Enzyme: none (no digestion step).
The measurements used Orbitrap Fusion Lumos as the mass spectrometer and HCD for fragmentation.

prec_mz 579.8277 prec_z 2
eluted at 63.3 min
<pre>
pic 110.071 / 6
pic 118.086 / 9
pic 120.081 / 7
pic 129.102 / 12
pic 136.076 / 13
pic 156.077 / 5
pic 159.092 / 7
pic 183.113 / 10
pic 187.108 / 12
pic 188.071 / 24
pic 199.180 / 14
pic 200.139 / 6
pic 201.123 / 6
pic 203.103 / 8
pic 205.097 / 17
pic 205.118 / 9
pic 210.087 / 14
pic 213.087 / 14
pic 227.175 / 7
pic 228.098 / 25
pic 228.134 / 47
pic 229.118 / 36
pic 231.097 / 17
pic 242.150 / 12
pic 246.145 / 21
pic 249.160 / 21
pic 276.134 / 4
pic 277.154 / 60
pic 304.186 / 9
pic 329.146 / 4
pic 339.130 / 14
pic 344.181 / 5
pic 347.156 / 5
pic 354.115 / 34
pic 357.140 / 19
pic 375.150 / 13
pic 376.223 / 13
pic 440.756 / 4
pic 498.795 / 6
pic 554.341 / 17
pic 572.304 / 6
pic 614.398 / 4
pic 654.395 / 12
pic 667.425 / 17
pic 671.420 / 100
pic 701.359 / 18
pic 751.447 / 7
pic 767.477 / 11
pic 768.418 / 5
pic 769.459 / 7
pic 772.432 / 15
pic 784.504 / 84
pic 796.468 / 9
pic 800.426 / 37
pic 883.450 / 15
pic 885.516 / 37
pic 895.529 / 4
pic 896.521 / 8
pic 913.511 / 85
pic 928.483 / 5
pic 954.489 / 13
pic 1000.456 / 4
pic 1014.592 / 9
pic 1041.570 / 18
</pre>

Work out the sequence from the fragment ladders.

Precursor at m/z 579.8277 and 2+, hence neutral mass 1157.641 Da.

Take water plus a proton (19.018) as the start and read the y series from the C-terminus:
y1 118.086: +99.068 = V
y2 246.145: +128.059 = Q
y(n) 614.398: +368.253 = unidentified residues
y(n) 671.420: +57.022 = G
y(n) 784.504: +113.084 = L/I
y(n) 1014.592: +230.088 = a gap that may be E + T (this step gives no order)
MH+ - last y ion: 144.06 = a gap that may be G + S (this step gives no order)

The b-ion series, read from the N-terminus, with a start of 1.007 (one proton):
b(n) 375.150: +374.143 = unidentified residues
b(n) 701.359: +326.209 = unidentified residues
b(n) 800.426: +99.067 = V
b(n) 913.511: +113.085 = L/I
b(n) 1041.570: +128.059 = Q
From the last b ion to the whole peptide (MH+ - H2O): 99.07 = V

Given the precursor mass, the b ion at 701.359 and the y ion at 614.398 break bonds that are 156.10 apart: R

From these steps alone: [144.06 Da][230.088 Da]LGRVLQV. Mass does not tell L from I, so L stands for either.

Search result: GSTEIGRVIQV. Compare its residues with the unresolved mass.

The gap of 144.06 is GS, calculated 144.053.
The gap of 230.088 is TE, calculated 230.090.
Peptide mass: 1157.640 Da (calculated).

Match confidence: high
Marked peaks:
m/z 118.086: y1
m/z 203.103: internal TE-CO
m/z 213.087: internal TE-H2O
m/z 228.098: b3-H2O
m/z 228.134: y2-H2O
m/z 229.118: y2-NH3
m/z 231.097: internal TE
m/z 242.150: internal IQ
m/z 246.145: y2
m/z 344.181: internal TEI
m/z 347.156: a4
m/z 357.140: b4-H2O
m/z 375.150: b4
m/z 498.795: y9-H2O++
m/z 614.398: y5
m/z 654.395: y6-NH3
m/z 671.420: y6
m/z 701.359: b7
m/z 767.477: y7-NH3
m/z 772.432: a8
m/z 784.504: y7
m/z 800.426: b8
m/z 885.516: a9
m/z 895.529: y8-H2O
m/z 896.521: y8-NH3
m/z 913.511: b9
m/z 1014.592: y9
m/z 1041.570: b10